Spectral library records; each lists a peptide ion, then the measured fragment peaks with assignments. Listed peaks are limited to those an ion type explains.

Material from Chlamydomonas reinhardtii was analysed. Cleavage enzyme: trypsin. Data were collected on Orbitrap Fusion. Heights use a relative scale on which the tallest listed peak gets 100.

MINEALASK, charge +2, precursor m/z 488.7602
104.05[4] (immonium M)
147.11[4] (y1)
216.13[4] (y2-H2O)
217.14[100] (a2)
234.14[10] (y2)
244.09[9] (int(NE))
245.13[12] (b2)
305.18[9] (y3)
315.13[19] (int(NEA))
418.27[7] (y4)
428.21[7] (int(INEA))
480.25[4] (p-NH3^2)
618.35[9] (y6)
715.36[7] (y7-NH3)
732.39[74] (y7)
845.47[12] (y8)
ID confidence: confident